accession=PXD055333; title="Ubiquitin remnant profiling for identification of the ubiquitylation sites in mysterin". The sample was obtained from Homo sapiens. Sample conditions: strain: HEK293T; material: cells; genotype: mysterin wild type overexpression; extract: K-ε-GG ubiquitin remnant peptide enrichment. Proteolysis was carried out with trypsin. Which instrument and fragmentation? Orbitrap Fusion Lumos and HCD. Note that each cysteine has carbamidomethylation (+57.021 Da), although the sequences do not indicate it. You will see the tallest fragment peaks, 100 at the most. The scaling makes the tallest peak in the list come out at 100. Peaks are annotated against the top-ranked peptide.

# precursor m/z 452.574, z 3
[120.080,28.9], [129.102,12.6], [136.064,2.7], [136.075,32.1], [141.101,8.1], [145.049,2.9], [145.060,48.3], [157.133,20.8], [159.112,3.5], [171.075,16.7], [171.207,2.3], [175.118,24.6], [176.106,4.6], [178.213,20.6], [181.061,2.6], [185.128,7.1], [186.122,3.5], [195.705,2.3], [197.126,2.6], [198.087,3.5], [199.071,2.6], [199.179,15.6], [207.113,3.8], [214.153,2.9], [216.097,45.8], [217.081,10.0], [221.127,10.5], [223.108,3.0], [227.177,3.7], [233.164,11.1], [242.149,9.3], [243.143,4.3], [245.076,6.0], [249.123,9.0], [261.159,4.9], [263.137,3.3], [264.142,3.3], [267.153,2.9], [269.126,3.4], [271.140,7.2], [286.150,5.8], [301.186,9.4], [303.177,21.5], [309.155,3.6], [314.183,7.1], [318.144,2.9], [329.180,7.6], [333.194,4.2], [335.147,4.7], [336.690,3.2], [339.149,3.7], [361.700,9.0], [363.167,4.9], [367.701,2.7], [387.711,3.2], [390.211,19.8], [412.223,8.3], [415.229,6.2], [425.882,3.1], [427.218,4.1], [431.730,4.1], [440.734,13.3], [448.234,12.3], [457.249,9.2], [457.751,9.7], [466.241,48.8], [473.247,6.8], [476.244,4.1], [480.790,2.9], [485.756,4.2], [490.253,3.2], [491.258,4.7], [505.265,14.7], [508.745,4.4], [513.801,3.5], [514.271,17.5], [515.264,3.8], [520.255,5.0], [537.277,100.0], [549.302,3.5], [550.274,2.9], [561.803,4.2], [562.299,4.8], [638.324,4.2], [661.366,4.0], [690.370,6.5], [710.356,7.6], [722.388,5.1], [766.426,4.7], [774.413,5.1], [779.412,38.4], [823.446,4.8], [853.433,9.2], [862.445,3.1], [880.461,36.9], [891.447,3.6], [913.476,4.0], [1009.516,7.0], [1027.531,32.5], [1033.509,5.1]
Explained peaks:
* 175.118 = y1 +R
* 303.177 = y2 +Q
* 466.241 = y3 +Y
* 537.277 = y4 +A
* 779.412 = y5 +K[GG]
* 390.211 = y5++
* 880.461 = y6 +T
* 440.734 = y6++
* 1027.531 = y7 +F
* 514.271 = y7++
* 145.060 = b2 +SG
* 216.097 = b3 +A
* 329.180 = b4 +I
* 476.244 = b5 +F
* 286.150 = y2-NH3
* 520.255 = y4-NH3
* 862.445 = y6-H2O
* 431.730 = y6-H2O++
* 1009.516 = y7-H2O
* 505.265 = y7-H2O++
* 561.803 = y8-H2O++
* 562.299 = y8-NH3++
* 198.087 = b3-H2O
* 301.186 = a4
* 157.133 = int AI-CO
* 185.128 = int AI
* 221.127 = int FT-CO
* 233.164 = int IF-CO
* 242.149 = int GAI
* 249.123 = int FT
* 261.159 = int IF
* 314.183 = int K[GG]A
* 363.167 = int AYQ
* 415.229 = int TK[GG]A
* 473.247 = int FTK[GG]-H2O
* 491.258 = int FTK[GG]
* 120.080 = imm F
* 136.075 = imm Y
Peptide call: SGAIFTK[GG]AYQR
Confidence: near certain
PTMs: a diglycine remnant of ubiquitin on K7
Intensity explained: 67%
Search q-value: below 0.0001
Protein match: DNA mismatch repair protein Msh6 (MSH6, P52701)
Protein positions: 722-732
Protein's organism: Homo sapiens
Neutral mass: 1354.700 Da
Order taken from the database: S1-G2